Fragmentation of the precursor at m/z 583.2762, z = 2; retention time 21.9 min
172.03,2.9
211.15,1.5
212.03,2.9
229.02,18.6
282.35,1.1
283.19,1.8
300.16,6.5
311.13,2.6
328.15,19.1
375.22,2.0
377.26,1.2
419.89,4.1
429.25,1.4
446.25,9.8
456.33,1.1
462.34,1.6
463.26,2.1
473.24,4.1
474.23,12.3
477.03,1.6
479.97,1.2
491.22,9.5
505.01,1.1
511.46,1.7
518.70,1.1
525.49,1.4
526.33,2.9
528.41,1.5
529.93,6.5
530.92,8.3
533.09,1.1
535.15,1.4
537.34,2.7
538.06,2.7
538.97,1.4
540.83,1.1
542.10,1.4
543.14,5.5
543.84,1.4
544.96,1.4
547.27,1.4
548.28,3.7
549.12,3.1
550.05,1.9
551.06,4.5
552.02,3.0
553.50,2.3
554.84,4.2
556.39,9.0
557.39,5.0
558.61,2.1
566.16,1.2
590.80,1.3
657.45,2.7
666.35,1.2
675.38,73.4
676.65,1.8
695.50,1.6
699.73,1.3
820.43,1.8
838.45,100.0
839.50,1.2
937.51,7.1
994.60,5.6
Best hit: NGGVYPGTSGEK, confident, 99%
Mods: none; Molecular formula: C49H76N14O19; Theoretical neutral mass: 1164.5411 Da; Mass error: -2.8 ppm; Share of listed intensity explained: 70%; Cleavages seen: 5 of 11; Observed mass: 1164.538 Da; Order not shown by the fragments: P6-K12
Peak assignments: 675.38 -> y7+ | 838.45 -> y8+ | 419.89 -> y8++ | 937.51 -> y9+ | 994.60 -> y10+ | 526.33 -> y11++ | 172.03 -> b2+ | 229.02 -> b3+ | 328.15 -> b4+ | 491.22 -> b5+ | 657.45 -> y7-H2O+ | 212.03 -> b3-NH3+ | 311.13 -> b4-NH3+ | 473.24 -> b5-H2O+ | 474.23 -> b5-NH3+ | 300.16 -> a4+ | 463.26 -> a5+ | 839.50 -> y8+ isotope

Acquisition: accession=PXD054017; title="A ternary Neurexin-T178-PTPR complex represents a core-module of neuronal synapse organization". Species in the dataset: Mus musculus and Rattus norvegicus. The sample: material: brain membrane fraction; treatment: affinity purification with anti-NRX1A; method: Orbitrap Elite, CID top10. Digest: trypsin. Fragment ions were generated by CID. Expect fragment mass errors of up to 0.5 m/z.